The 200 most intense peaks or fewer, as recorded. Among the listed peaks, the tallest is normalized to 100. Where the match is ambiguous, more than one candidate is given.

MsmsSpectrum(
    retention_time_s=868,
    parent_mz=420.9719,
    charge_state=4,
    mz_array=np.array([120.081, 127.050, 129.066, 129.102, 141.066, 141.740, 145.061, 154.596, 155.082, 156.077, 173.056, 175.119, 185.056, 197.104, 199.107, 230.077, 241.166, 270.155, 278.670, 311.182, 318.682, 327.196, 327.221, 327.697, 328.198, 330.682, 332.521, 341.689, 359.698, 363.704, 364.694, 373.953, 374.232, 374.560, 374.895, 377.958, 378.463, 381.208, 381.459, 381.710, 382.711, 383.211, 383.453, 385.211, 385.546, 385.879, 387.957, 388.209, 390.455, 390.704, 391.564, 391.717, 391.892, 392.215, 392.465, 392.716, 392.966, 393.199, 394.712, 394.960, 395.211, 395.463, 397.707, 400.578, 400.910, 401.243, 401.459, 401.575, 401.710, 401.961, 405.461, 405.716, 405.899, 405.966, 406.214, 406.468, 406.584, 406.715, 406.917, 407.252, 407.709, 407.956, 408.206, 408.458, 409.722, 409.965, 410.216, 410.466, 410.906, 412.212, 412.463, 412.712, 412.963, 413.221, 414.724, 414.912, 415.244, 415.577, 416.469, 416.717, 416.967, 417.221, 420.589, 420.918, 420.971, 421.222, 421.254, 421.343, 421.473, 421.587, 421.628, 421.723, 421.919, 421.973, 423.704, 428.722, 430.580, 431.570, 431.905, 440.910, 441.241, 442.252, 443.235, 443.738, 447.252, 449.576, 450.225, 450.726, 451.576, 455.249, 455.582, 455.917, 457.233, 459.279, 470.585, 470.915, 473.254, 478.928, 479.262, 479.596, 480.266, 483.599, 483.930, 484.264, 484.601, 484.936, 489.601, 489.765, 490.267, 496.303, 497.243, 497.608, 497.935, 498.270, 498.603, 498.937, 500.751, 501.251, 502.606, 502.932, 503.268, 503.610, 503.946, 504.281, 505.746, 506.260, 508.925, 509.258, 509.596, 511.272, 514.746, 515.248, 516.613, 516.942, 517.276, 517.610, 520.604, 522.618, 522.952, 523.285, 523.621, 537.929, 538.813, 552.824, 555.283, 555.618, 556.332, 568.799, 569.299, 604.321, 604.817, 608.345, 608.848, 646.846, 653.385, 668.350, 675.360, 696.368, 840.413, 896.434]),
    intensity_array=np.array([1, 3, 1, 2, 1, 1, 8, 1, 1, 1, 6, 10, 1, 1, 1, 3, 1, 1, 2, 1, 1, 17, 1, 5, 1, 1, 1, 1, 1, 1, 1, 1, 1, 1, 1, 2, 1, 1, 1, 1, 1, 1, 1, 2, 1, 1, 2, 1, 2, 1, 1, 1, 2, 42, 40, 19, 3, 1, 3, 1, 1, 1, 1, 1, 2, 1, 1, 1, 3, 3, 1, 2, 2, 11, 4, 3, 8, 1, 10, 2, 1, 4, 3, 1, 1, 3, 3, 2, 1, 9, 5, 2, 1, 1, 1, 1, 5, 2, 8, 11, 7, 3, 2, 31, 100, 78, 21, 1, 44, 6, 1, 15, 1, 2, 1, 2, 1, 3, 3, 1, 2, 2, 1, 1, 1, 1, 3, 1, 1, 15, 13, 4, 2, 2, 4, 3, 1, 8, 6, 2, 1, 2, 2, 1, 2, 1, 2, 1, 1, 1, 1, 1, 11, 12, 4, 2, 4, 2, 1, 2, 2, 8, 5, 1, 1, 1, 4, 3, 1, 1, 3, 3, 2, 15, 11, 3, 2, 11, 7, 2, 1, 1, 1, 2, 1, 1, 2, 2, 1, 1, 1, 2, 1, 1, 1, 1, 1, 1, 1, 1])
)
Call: DGGAARGTGREPPGARR (prob. 99%)
Modified residues: none; Mass error: +1.2 ppm; Matched intensity: 56%; Cleavages seen: 10 of 16; Protein's organism: Trichoplusia ni; Neutral mass: 1679.858 Da
Ion assignments: 145.061 a2, 173.056 b2, 175.119 y1, 230.077 b3, 270.155 y5-NH3^2, 278.670 y5^2, 318.682 y6-NH3^2, 327.196 y6^2, 327.697 y6^2 13C, 328.198 y6^2 13C2, 332.521 y9^3, 363.704 y14^4, 377.958 y15^4, 382.711 y7-H2O^2, 385.211 y11^3, 385.546 y11^3 13C, 385.879 y11^3 13C2, 391.717 y7^2, 392.215 y16^4, 392.465 y16^4 13C, 392.716 y16^4 13C2, 392.966 y16^4 13C3, 408.206 b13^3, 416.469 precursor-H2O^4, 416.717 precursor-NH3^4, 416.967 precursor-NH3^4 13C, 417.221 precursor-NH3^4 13C2, 420.971 precursor^4, 421.222 precursor^4 13C, 421.473 precursor^4 13C2, 421.723 precursor^4 13C3, 442.252 y4-NH3, 450.225 b10^2, 450.726 b10^2 13C, 459.279 y4, 489.765 y9-NH3^2, 490.267 y9-NH3^2 13C, 503.610 y15^3, 503.946 y15^3 13C, 504.281 y15^3 13C2, 505.746 b11-H2O^2, 514.746 b11^2, 515.248 b11^2 13C, 522.618 y16^3, 522.952 y16^3 13C, 523.285 y16^3 13C2, 523.621 y16^3 13C3, 556.332 y5, 568.799 y11-NH3^2, 569.299 y11-NH3^2 13C, 646.846 y12-NH3^2, 653.385 y6

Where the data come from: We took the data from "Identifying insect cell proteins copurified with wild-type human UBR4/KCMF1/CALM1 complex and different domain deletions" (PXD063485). Species sampled: Trichoplusia ni. Sample conditions: strain: High Five cells; material: purified recombinant human UBR4/KCMF1/CALM1 complex with copurified insect proteins; extract: HisTrap affinity and size-exclusion purification. Protease used: Asp-N. Data were collected with HCD fragmentation on Orbitrap Exploris 480.